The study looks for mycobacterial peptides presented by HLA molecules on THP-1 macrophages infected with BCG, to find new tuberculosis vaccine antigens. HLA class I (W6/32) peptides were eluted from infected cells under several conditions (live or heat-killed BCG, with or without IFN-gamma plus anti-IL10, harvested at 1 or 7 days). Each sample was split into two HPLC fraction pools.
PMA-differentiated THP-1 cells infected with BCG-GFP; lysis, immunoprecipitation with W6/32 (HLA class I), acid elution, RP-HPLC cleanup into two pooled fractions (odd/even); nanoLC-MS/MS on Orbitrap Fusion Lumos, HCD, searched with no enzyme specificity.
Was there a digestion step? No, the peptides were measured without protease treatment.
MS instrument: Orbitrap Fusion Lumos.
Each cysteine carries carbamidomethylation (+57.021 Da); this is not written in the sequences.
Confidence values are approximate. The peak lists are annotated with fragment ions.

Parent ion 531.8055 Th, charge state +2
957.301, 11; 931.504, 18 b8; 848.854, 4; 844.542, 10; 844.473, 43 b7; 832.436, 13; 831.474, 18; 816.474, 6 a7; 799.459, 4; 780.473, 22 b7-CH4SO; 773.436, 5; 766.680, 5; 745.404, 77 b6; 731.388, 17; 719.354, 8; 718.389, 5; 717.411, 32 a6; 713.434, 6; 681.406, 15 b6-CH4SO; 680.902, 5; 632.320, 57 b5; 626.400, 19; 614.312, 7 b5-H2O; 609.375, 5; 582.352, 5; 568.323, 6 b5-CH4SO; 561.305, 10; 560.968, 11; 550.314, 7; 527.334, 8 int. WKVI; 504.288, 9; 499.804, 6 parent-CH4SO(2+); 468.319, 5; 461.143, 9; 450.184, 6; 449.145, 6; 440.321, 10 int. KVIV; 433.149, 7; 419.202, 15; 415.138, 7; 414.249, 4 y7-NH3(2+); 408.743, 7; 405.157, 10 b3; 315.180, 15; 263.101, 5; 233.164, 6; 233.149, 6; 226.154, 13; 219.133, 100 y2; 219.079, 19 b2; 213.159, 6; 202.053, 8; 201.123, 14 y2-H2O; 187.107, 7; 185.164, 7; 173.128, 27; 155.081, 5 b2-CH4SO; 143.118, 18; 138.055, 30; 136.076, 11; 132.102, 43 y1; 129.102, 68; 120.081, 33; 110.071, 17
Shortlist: {"AM(ox)WKVIVSL": 0.99}
Chemical formula: C50H83N11O12S
Mass error: +2.0 ppm
Matched intensity: 49%
Bond coverage: 6 of 8
Protein match: Probable serine carboxypeptidase CPVL (CPVL, Q9H3G5)
Order taken from the database: A1-M2, K4-V5